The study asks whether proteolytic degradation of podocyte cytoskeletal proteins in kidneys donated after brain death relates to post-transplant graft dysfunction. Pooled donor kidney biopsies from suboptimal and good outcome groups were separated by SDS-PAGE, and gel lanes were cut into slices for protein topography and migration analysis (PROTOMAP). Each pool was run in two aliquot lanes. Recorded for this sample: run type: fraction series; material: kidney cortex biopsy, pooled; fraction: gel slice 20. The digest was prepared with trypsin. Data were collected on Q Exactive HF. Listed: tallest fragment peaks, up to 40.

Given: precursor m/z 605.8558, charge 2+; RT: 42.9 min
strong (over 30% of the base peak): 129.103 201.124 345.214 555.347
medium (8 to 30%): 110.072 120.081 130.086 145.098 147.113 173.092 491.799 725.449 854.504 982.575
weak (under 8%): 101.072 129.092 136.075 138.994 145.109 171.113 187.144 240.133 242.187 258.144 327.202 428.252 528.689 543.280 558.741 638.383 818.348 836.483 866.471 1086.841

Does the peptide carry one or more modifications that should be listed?
No, nothing to report.

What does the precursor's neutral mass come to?
1209.697 Da = 2 × (m/z − 1.00728).

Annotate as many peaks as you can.
129.103 (y_1-18) | 345.214 (y_3) | 555.347 (y_5) | 201.124 (a_2) | 854.504 (y_8) | 725.449 (y_7) | 147.113 (y_1) | 491.799 (y_9^2) | 982.575 (y_9) | 130.086 (y_1-17) | 327.202 (y_3-18) | 240.133 (int. KE-18) | 836.483 (y_8-18) | 171.113 (int. GI) | 428.252 (int. IKEG) | 543.280 (b_5) | 258.144 (int. KE) | 242.187 (int. IK)

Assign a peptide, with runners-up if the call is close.
DIKEGIPLPTK
Confidence: 99%
Alternative assignments: n/a